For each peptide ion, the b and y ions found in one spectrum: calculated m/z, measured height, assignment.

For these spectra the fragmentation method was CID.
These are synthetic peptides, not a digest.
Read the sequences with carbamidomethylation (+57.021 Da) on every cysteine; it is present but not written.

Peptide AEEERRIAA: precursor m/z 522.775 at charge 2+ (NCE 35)
(161.092 2) "y2+"
(201.087 6) "b2+"
(293.693 46) "y5++"
(358.214 47) "y6++"
(386.191 18) "b6++"
(422.735 62) "y7++"
(430.277 6) "y4+"
(442.733 7) "b7++"
(459.172 2) "b4+"
(478.251 14) "b8++"
(487.257 100) "y8++"
(586.378 4) "y5+"
(615.273 3) "b5+"

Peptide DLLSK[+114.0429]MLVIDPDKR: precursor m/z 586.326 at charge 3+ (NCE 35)
(175.119 3) "y1+"
(229.118 24) "b2+"
(258.150 9) "y4++"
(303.214 48) "y2+"
(315.664 4) "y5++"
(342.202 8) "b3+"
(372.206 8) "y6++"
(401.710 1) "b6++"
(418.241 2) "y3+"
(421.740 6) "y7++"
(429.234 3) "b4+"
(458.252 2) "b7++"
(478.282 3) "y8++"
(507.786 2) "b8++"
(515.294 29) "y4+"
(543.802 10) "y9++"
(564.328 3) "b9++"
(621.842 3) "b10++"
(630.321 17) "y5+"
(664.871 7) "y10++"
(670.368 1) "b11++"
(671.372 3) "b5+"
(708.387 94) "y11++"
(727.882 3) "b12++"
(743.405 17) "y6+"
(764.929 100) "y12++"
(791.929 1) "b13++"
(802.413 3) "b6+"
(821.471 6) "y13++"
(842.473 5) "y7+"
(915.497 8) "b7+"
(955.557 2) "y8+"
(1014.565 12) "b8+"
(1086.598 1) "y9+"
(1127.649 4) "b9+"
(1242.676 4) "b10+"

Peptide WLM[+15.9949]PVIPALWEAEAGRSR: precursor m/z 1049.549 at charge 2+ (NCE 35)
(300.171 2) "b2+"
(418.252 5) "y3+"
(447.206 9) "b3+"
(531.260 2) "y9++"
(544.259 6) "b4+"
(546.311 44) "y5+"
(587.802 2) "y10++"
(623.320 5) "y11++"
(643.327 9) "b5+"
(671.847 19) "y12++"
(675.353 8) "y6+"
(728.389 20) "y13++"
(746.390 63) "y7+"
(756.411 19) "b6+"
(777.923 7) "y14++"
(826.449 100) "y15++"
(853.464 9) "b7+"
(875.433 14) "y8+"
(899.967 23) "y16++"
(918.977 21) "b16++"
(924.501 9) "b8+"
(956.509 16) "y17++"
(1037.585 6) "b9+"
(1061.512 13) "y9+"
(1174.596 9) "y10+"
(1223.665 3) "b10+"
(1245.633 5) "y11+"
(1342.686 67) "y12+"
(1352.707 16) "b11+"
(1423.744 3) "b12+"
(1455.770 6) "y13+"
(1552.787 10) "b13+"
(1623.824 2) "b14+"
(1651.891 16) "y15+"
(1836.947 2) "b16+"
(1923.979 7) "b17+"

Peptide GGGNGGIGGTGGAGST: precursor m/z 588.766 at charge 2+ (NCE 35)
(264.119 1) "y3+"
(286.115 3) "b4+"
(343.136 1) "b5+"
(392.178 2) "y5+"
(400.158 2) "b6+"
(449.199 8) "y6+"
(513.242 20) "b7+"
(550.247 4) "y7+"
(570.263 100) "b8+"
(607.268 11) "y8+"
(627.284 1) "b9+"
(664.290 48) "y9+"
(728.332 6) "b10+"
(777.374 5) "y10+"
(785.354 3) "b11+"
(834.395 5) "y11+"
(842.375 2) "b12+"
(891.417 6) "y12+"
(913.412 7) "b13+"
(970.434 6) "b14+"
(1057.466 9) "b15+"

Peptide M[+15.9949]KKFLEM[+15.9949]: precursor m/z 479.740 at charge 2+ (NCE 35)
(166.053 73) "y1+"
(276.138 20) "b2+"
(295.096 33) "y2+"
(342.175 7) "y5++"
(397.217 47) "b6++"
(404.233 40) "b3+"
(406.223 33) "y6++"
(408.180 20) "y3+"
(551.301 13) "b4+"
(555.248 27) "y4+"
(664.385 40) "b5+"
(683.343 67) "y5+"
(793.428 100) "b6+"
(811.438 13) "y6+"

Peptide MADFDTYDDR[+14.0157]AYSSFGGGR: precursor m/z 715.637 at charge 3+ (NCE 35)
(318.112 8) "b3+"
(346.183 3) "y4+"
(465.180 3) "b4+"
(493.252 3) "y5+"
(536.270 5) "y10++"
(580.207 9) "b5+"
(593.784 14) "y11++"
(622.748 3) "b10++"
(651.297 14) "y12++"
(658.267 6) "b11++"
(667.316 9) "y7+"
(681.255 7) "b6+"
(732.829 19) "y13++"
(739.798 4) "b12++"
(783.353 29) "y14++"
(826.830 1) "b14++"
(830.379 4) "y8+"
(840.866 45) "y15++"
(844.318 3) "b7+"
(900.365 1) "b15++"
(901.416 2) "y9+"
(914.400 37) "y16++"
(959.345 4) "b8+"
(971.914 100) "y17++"
(1007.432 37) "y18++"

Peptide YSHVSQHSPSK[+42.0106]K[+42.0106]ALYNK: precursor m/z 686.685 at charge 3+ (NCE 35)
(261.156 12) "y2+"
(351.664 15) "b6++"
(388.162 32) "b3+"
(420.193 12) "b7++"
(424.219 21) "y3+"
(463.709 21) "b8++"
(474.779 6) "y7++"
(487.230 21) "b4+"
(518.295 3) "y8++"
(537.303 12) "y4+"
(566.822 50) "y9++"
(574.262 6) "b5+"
(608.340 21) "y5+"
(610.338 35) "y10++"
(640.805 6) "b11++"
(678.867 21) "y11++"
(702.321 6) "b6+"
(725.857 15) "b12++"
(761.376 21) "b13++"
(778.446 24) "y6+"
(786.412 53) "y13++"
(817.918 21) "b14++"
(835.947 100) "y14++"
(839.379 24) "b7+"
(899.450 29) "b15++"
(904.476 38) "y15++"
(926.411 24) "b8+"
(947.992 9) "y16++"
(948.551 15) "y7+"
(956.471 18) "b16++"
(1035.583 6) "y8+"
(1132.636 47) "y9+"
(1219.668 12) "y10+"

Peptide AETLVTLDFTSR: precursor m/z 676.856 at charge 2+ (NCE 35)
(201.087 1) "b2+"
(262.151 7) "y2+"
(302.135 6) "b3+"
(363.199 9) "y3+"
(369.693 3) "y6++"
(415.219 10) "b4+"
(469.751 4) "y8++"
(510.267 16) "y4+"
(514.287 31) "b5+"
(526.293 2) "y9++"
(576.817 11) "y10++"
(615.335 15) "b6+"
(625.294 52) "y5+"
(641.338 5) "y11++"
(728.419 15) "b7+"
(738.378 31) "y6+"
(839.426 100) "y7+"
(843.446 10) "b8+"
(938.494 40) "y8+"
(990.514 5) "b9+"
(1051.578 7) "y9+"
(1091.562 7) "b10+"
(1152.626 8) "y10+"
(1178.594 2) "b11+"

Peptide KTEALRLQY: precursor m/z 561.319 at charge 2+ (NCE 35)
(182.081 8) "y1+"
(230.150 7) "b2+"
(310.140 3) "y2+"
(359.193 5) "b3+"
(406.753 4) "b7++"
(423.224 4) "y3+"
(430.230 4) "b4+"
(470.782 71) "b8++"
(543.314 14) "b5+"
(579.325 14) "y4+"
(692.409 17) "y5+"
(699.415 7) "b6+"
(763.446 30) "y6+"
(812.499 11) "b7+"
(892.489 55) "y7+"
(940.557 4) "b8+"
(993.536 100) "y8+"